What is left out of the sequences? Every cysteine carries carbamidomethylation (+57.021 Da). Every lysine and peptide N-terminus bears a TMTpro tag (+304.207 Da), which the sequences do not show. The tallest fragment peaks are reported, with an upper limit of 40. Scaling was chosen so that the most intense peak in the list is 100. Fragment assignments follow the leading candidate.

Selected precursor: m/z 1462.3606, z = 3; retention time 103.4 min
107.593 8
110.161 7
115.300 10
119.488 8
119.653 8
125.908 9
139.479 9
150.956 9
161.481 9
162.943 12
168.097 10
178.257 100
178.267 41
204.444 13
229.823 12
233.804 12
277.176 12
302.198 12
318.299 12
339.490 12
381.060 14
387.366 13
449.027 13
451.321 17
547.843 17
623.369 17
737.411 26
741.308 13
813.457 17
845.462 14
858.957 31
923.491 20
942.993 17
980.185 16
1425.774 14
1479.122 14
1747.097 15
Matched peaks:
  451.321 y1
  547.843 b4++
  623.369 y3
  737.411 y4
  858.957 b9++
  923.491 y5
Peptide: EKLDGLYECILCACCSTSCPSYWWNGDK - uncertain, 60%
Measured neutral mass: 4384.060 Da

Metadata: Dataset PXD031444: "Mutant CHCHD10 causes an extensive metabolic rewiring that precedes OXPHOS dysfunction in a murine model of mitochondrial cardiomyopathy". Sample origin: Mus musculus. Sample details: material: heart. Digestion enzyme: trypsin. Acquisition: HCD on Orbitrap Fusion Lumos.